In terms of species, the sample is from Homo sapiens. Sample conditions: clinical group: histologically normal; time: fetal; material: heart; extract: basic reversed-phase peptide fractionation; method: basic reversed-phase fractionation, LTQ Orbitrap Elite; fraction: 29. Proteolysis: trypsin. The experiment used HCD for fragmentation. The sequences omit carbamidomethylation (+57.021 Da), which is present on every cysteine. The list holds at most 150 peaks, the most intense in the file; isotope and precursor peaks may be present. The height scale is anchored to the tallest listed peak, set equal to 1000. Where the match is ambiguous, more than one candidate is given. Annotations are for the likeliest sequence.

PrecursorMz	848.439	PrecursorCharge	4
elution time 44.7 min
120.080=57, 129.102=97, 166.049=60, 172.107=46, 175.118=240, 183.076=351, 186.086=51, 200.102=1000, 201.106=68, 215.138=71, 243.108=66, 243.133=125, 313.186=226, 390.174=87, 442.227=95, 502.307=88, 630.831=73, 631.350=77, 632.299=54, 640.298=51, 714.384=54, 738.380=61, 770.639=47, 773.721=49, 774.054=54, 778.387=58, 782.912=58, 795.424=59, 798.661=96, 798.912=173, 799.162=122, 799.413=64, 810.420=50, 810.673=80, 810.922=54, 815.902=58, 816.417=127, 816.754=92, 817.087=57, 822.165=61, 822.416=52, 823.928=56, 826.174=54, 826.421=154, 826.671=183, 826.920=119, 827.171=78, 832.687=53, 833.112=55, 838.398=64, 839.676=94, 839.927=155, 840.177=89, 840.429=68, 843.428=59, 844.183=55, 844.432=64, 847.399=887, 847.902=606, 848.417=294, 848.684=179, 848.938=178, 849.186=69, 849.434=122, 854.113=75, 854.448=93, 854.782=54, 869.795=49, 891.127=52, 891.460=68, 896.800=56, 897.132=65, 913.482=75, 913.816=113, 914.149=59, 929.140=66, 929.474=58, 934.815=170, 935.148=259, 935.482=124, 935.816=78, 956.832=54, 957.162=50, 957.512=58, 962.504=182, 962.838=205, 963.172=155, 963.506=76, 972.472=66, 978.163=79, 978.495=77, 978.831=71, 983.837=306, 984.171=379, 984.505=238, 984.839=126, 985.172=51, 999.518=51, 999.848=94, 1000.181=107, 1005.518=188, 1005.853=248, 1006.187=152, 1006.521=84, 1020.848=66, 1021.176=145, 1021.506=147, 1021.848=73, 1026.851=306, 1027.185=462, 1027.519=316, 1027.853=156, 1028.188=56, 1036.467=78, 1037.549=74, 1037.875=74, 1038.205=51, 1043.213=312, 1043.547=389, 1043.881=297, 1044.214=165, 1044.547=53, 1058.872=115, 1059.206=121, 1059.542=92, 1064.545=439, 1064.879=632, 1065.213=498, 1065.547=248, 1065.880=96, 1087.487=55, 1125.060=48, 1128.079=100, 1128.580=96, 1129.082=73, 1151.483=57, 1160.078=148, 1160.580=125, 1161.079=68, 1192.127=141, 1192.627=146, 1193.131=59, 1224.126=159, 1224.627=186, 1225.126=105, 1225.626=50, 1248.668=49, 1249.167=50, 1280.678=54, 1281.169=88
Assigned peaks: y1 +R = 175.118 | y4 +QAK = 502.307 | y5 +E = 631.350 | y6 +M[Oxidation] = 778.387 | y8 +EE = 1036.467 | y10++ +KD = 640.298 | y19++ = 1160.078 | y19+++ = 773.721 | y20++ +K = 1224.126 | y20+++ = 816.417 | y21++ +I = 1280.678 | y21+++ = 854.113 | y22+++ +Q = 896.800 | y23+++ +N = 934.815 | y24+++ +F = 983.837 | y25+++ +E = 1026.851 | y26+++ +L = 1064.545 | y26++++ = 798.661 | b2 +AQ = 200.102 | b3 +L = 313.186 | b4 +E = 442.227 | y6-CH4SO = 714.384 | y7-CH4SO = 843.428 | y8-CH4SO = 972.472 | y19-CH4SO++ = 1128.079 | y20-CH4SO++ = 1192.127 | y21-CH4SO++ = 1248.668 | b2-NH3 = 183.076 | a2 = 172.107 | prec-NH3++++ = 844.183 | int LE-CO = 215.138 | int NQ = 243.108 | int LE = 243.133 | int FNQ = 390.174 | imm(F) = 120.080 | b2 isotope = 201.106 | y19+++ isotope = 774.054 | y26++++ isotope = 798.912 | y26++++ 2nd isotope = 799.162 | y26++++ 3rd isotope = 799.413 | y20+++ isotope = 816.754 | y20+++ 2nd isotope = 817.087 | prec-NH3++++ isotope = 844.432 | y21+++ isotope = 854.448 | y21+++ 2nd isotope = 854.782 | y22+++ isotope = 897.132 | y23+++ isotope = 935.148 | y23+++ 2nd isotope = 935.482 | y23+++ 3rd isotope = 935.816 | y24+++ isotope = 984.171 | y24+++ 2nd isotope = 984.505 | y24+++ 3rd isotope = 984.839 | y25+++ isotope = 1027.185 | y25+++ 2nd isotope = 1027.519 | y25+++ 3rd isotope = 1027.853 | y26+++ isotope = 1064.879 | y26+++ 2nd isotope = 1065.213 | y26+++ 3rd isotope = 1065.547 | y19-CH4SO++ isotope = 1128.580 | y19-CH4SO++ 2nd isotope = 1129.082 | y19++ isotope = 1160.580 | y19++ 2nd isotope = 1161.079 | y20-CH4SO++ isotope = 1192.627 | y20-CH4SO++ 2nd isotope = 1193.131 | y20++ isotope = 1224.627 | y20++ 2nd isotope = 1225.126 | y20++ 3rd isotope = 1225.626 | y21-CH4SO++ isotope = 1249.167 | y21++ isotope = 1281.169
Proposed sequence: AQLEFNQIKAEIERKLAEKDEEM[Oxidation]EQAKR
Confidence in the match: firm
Theoretical neutral mass: 3389.7249 Da | Order not fixed by the main ion series: A1-Q2, A10-E18, K19-D20, Q25-K27